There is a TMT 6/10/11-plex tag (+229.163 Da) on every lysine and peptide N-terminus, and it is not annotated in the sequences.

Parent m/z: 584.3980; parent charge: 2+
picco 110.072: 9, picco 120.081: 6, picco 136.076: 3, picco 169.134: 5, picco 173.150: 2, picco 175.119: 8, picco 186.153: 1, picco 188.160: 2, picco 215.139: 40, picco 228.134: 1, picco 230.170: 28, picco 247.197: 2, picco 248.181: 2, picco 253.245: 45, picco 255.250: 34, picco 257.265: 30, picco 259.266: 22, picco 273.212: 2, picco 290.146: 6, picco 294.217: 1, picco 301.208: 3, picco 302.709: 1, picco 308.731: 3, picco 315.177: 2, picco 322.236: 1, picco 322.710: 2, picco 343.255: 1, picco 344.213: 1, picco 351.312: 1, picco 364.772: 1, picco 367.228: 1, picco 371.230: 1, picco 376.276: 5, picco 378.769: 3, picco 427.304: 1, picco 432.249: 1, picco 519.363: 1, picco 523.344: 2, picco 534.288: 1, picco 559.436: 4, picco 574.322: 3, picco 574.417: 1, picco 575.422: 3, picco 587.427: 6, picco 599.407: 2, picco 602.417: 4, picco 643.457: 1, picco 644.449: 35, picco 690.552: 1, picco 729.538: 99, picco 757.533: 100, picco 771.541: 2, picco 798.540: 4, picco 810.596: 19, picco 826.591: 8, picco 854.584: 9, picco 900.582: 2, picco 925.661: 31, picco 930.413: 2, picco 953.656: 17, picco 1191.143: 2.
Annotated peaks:
y2: 215.139
whole tag: 230.170
a1: 559.436
b1: 587.427
b2: 644.449
a3: 729.538
b3: 757.533
a4: 826.591
b4: 854.584
a5: 925.661
b5: 953.656
Possible sequences:
1. KGIPVPV 85%
Modifications: only the fixed ones
Formula: C50[13C]8H100N10[15N]2O12
Bonds covered: 5 of 6
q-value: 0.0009
From protein: COP9 signalosome complex subunit 4 (KIW84_074812, A0A9D4VTR6)
Location: 391-397
Measured neutral mass: 1166.781 Da

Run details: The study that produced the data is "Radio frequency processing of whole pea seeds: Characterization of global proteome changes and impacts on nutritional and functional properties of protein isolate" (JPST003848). Sample organism: Lathyrus oleraceus subsp. oleraceus. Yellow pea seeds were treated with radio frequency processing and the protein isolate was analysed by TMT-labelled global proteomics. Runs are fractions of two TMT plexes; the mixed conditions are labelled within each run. The proteins were cleaved with trypsin. These spectra were measured on Q Exactive.